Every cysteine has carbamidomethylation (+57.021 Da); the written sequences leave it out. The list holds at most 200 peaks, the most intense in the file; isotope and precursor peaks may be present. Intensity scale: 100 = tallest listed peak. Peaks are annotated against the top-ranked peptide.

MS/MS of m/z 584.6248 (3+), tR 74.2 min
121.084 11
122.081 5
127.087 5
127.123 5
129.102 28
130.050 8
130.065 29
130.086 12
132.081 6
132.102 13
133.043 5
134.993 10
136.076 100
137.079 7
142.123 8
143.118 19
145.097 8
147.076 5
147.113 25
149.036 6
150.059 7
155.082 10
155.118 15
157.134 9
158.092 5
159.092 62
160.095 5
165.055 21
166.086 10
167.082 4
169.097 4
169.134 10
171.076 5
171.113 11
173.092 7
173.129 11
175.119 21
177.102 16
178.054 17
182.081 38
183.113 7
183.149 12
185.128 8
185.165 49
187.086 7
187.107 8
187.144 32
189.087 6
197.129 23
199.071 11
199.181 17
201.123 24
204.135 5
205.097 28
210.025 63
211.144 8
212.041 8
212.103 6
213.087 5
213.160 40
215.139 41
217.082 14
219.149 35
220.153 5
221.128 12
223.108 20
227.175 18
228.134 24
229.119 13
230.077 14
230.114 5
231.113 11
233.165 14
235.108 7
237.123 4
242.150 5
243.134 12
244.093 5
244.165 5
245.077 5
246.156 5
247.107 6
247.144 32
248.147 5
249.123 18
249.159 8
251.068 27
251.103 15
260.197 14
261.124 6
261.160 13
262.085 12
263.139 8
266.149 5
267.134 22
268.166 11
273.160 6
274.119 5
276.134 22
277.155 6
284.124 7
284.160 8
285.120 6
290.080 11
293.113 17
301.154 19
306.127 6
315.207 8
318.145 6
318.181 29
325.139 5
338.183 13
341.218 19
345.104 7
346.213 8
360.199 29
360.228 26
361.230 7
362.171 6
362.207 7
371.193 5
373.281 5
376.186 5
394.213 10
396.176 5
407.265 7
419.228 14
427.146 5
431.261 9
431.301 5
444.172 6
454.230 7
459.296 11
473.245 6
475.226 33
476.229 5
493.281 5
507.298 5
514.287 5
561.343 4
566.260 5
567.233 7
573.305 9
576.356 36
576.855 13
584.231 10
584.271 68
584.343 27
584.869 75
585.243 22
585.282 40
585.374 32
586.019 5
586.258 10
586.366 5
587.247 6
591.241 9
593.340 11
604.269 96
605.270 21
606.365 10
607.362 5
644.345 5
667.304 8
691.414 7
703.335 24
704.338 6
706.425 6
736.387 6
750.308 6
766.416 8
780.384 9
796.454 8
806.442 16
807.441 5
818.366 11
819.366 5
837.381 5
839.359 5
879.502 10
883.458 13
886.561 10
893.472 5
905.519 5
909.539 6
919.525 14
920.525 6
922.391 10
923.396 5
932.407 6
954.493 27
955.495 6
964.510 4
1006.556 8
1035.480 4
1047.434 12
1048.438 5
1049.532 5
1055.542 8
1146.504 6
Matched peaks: y1 +R (175.119), y2 +A (246.156), y3 +N (360.199), y4 +D (475.226), y5 +E (604.269), y6 +V (703.335), y7 +D (818.366), y8 +N (932.407), y9 +D (1047.434), y10 +V (1146.504), b2 +VL (213.160), b3 +F (360.228), b4 +V (459.296), b5 +F (606.365), b9 (1049.532), y1-NH3 (158.092), y5-H2O (586.258), y5-NH3 (587.247), a2 (185.165), a4 (431.301), b3 M+1 (361.230), y4 M+1 (476.229), y5 M+1 (605.270), b5 M+1 (607.362), y6 M+1 (704.338), y7 M+1 (819.366), y9 M+1 (1048.438)
Putative IDs:
- VLFVFVDNDVEDNAR (confidence 99%)
Modifications: none | Chemical formula: C78H118N20O26 | Calculated mass: 1750.8526 Da | Error: -0.0 ppm | Backbone bonds with an ion: 13 of 14 | From protein: Protein disulfide-isomerase (PLOB_00012322, A0ABN8QYD3) | Residues: 287-301 | Species: Porites lobata | Neutral mass: 1750.853 Da

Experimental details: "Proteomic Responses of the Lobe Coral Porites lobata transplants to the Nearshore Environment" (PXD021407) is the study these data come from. Sample from Porites lobata. Sample conditions: material: coral fragment; extract: host S9 post-mitochondrial protein fraction, tryptic digest. Cleaved with trypsin. MS instrument: Q Exactive | fragmentation: HCD.